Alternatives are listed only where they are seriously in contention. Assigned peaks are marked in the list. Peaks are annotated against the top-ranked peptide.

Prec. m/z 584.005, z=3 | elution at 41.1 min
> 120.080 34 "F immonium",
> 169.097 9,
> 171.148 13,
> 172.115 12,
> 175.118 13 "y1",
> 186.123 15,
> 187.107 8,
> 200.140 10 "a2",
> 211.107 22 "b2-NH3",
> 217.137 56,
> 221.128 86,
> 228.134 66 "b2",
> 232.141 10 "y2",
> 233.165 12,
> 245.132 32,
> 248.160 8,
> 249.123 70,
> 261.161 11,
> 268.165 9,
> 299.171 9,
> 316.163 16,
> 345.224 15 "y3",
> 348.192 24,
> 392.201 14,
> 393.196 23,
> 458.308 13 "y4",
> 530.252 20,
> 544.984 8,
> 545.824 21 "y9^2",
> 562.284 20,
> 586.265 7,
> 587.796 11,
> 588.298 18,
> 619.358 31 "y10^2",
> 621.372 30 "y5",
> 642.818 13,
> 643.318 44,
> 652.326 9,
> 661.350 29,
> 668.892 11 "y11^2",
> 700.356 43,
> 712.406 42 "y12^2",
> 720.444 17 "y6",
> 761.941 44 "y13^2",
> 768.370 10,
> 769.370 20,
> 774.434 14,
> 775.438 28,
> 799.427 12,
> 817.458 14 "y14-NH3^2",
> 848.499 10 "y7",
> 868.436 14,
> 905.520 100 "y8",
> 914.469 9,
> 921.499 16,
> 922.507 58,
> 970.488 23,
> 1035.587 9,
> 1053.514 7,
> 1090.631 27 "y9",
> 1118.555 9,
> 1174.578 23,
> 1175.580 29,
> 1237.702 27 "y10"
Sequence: VQVSVFK[Carbamidomethyl]GQVYILGR (prob. 90%)
Mods: carbamidomethylation on K7
Chemical formula: C81H132N22O21
Calculated monoisotopic mass: 1748.9937 Da
Intensity explained: 37%
Protein: Argininosuccinate synthase (Ass1, P16460)
Observed mass: 1748.993 Da

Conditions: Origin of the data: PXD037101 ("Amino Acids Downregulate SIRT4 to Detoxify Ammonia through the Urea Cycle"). The sample was sourced from Mus musculus. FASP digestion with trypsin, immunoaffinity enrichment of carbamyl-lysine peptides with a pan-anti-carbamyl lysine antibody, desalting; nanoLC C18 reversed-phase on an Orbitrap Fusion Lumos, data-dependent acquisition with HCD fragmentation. Experimental condition: material: liver; extract: carbamyl-lysine peptide immunoenrichment. Digestion of the proteins employed trypsin. Fragmentation: HCD; instrument: Orbitrap Fusion Lumos.